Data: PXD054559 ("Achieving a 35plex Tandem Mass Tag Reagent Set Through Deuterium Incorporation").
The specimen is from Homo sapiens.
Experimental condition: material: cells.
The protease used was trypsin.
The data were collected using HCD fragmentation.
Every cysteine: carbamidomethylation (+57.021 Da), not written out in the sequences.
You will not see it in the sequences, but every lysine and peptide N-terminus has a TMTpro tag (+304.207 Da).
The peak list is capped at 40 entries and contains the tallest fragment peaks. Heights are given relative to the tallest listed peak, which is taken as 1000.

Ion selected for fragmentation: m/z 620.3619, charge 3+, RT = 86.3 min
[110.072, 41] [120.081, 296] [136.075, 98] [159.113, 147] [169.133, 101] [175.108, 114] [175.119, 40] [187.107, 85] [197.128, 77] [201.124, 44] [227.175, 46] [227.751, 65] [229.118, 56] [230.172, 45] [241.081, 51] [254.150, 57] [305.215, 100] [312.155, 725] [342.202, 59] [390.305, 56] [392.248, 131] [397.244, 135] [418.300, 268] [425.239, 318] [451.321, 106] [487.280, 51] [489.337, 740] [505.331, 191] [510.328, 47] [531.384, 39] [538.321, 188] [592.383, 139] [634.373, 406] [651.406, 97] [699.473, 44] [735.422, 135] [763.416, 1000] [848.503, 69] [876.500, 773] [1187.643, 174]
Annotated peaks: 175.108 = y(2); 392.248 = b(1); 505.331 = b(2); 634.373 = b(3); 763.416 = b(4); 876.500 = b(5); 1187.643 = b(8); 735.422 = a(4); 848.503 = a(5); 312.155 = int. PVD; 342.202 = int. DII; 425.239 = int. LPVD; 538.321 = int. PVDII; 651.406 = int. PVDIIL; 305.215 = cleaved tag
Rank 1: SLEELPVDIILASVG (near certain)
Modified residues: only the fixed ones; Formula: C78[13C]7H144N16[15N]2O27; Calculated mass: 1858.0624 Da; Share of listed intensity explained: 61%; Source protein: Coatomer subunit gamma-1 (COPG1, Q9Y678); Location: 860-874; Species: Homo sapiens; Measured neutral mass: 1858.064 Da; Order not shown by the fragments: P6-D8, I9-S13, V14-G15